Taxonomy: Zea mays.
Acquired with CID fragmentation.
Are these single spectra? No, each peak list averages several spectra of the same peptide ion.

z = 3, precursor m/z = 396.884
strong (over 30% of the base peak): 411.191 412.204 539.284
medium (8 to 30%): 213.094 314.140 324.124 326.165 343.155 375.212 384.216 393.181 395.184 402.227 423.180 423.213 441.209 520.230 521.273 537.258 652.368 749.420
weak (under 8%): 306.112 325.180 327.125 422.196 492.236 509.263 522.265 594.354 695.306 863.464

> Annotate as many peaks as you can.
213.094 y2 +GH | 314.140 y3 +T | 411.191 y4 +P | 539.284 y5 +K | 652.368 y6 +I | 749.420 y7 +P | 375.212 y7++ | 863.464 y8 +N | 326.165 b3 +PLD | 537.258 b5 +NP | 393.181 y4-H2O | 521.273 y5-H2O | 422.196 b4-H2O | 423.180 b4-NH3 | 520.230 b5-NH3 | 509.263 a5 | 325.180 int NPI | 327.125 int DNP | 343.155 int LDN | 384.216 int KPTG | 594.354 int PIKPTG

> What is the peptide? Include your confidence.
PLDNPIKPTGH
Assignment confidence: 99%

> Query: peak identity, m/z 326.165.
The signal at m/z 326.165 corresponds to b3, namely the first 3 residues (PLD), charge 1+.

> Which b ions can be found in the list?
b3 and b5.

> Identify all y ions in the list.
y2, y3, y4, y5, y6, y7 and y8.